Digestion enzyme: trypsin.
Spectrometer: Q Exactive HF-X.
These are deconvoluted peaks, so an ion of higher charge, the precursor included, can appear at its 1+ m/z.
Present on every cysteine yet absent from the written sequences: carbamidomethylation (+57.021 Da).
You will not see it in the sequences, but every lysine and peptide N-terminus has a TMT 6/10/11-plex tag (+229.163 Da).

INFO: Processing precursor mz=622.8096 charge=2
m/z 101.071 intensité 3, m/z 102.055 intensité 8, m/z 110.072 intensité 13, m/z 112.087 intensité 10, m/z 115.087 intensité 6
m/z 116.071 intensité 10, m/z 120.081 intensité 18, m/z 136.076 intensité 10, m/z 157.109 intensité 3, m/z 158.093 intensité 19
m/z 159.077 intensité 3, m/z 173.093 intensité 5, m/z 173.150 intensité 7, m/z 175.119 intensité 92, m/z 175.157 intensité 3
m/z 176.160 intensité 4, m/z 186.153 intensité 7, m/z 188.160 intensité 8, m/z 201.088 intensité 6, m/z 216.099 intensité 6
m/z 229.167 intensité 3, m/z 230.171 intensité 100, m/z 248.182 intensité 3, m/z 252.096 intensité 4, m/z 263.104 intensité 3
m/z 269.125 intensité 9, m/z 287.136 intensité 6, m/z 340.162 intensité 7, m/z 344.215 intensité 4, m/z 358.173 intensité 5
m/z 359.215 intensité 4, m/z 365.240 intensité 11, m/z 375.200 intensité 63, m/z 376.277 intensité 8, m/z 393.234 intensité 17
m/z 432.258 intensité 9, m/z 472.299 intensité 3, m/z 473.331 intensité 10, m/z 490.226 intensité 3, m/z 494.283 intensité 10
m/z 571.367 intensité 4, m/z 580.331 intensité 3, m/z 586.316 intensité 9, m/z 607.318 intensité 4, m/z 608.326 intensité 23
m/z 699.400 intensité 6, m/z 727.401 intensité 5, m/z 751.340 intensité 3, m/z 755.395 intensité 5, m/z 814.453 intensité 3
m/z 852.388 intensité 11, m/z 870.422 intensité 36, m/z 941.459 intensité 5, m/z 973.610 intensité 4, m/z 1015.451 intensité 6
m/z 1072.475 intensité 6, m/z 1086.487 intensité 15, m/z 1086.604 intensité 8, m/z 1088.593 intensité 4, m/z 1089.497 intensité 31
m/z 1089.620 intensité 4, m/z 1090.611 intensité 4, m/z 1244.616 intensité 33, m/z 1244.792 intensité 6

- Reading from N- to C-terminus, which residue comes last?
  Arginine, R.

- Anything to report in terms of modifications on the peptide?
  The answer is no.

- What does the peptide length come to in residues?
  8 residues long.

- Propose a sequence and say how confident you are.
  {"YTNFDAER": "99%"}

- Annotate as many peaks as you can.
    230.171 intact tag
  175.119 y1
  375.200 y3
  870.422 b5
  1244.616 prec
  608.326 b3
  158.093 y1-NH3
  120.081 immonium F
  393.234 b1
  365.240 a1
  852.388 y7
  494.283 b2
  112.087 immonium R-NH3
  136.076 immonium Y
  102.055 immonium E
  287.136 y2-NH3
  216.099 internal TN
  201.088 internal AE
  941.459 b6
  358.173 y3-NH3
  173.093 internal AE-CO
  755.395 b4
  727.401 a4
  751.340 y6
  490.226 y4
  263.104 internal FD
  157.109 y1-H2O
  580.331 a3

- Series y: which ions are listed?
  y1, y3, y4, y6 and y7.

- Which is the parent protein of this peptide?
  Annexin A2 (ANXA2, P07355), residues 30 to 37 (other genes whose proteins hold it: 1).

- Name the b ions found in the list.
  b1, b2, b3, b4, b5 and b6.

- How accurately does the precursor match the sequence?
  Using the theoretical m/z of 622.8091, one obtains an error of +0.8 ppm.